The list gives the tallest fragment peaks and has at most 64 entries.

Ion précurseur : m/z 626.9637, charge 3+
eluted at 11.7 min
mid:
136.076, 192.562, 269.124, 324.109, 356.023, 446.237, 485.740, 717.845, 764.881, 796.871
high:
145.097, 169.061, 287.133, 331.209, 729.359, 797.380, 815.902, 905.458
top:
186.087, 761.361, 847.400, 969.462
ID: GQTASSSYKPAM[+15.9949]AHN[+0.9840]GVR - 85%; or something else - 15%
Molecular formula: C77H123N25O28S
Monoisotopic mass: 1877.8690 Da
Explained intensity: 84%
Cleavages seen: 7 of 17
Protein: Elongation factor P (efp, A1B2K8)
Neutral mass: 1877.869 Da
Order not fixed by the main ion series: G1-Q2, S6-K9, P10-H14, G16-R18
Identified fragments:
136.076 → imm Y
169.061 → b2-NH3
186.087 → b2
269.124 → b3-H2O
287.133 → b3
331.209 → y3
446.237 → y4
717.845 → y13^2+
729.359 → y14-CH4SO^2+
761.361 → y14^2+
764.881 → y15-CH4SO^2+
796.871 → y15^2+
797.380 → y15^2+ isotope
847.400 → y16^2+
905.458 → y9-CH4SO
969.462 → y9

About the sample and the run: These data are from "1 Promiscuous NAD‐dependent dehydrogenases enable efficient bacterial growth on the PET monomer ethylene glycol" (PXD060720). The sample was taken from Paracoccus denitrificans SD1. Sample conditions: material: cells. Enzymatic digestion was performed using trypsin. The spectra come from Orbitrap Exploris 480, and fragmentation was by HCD.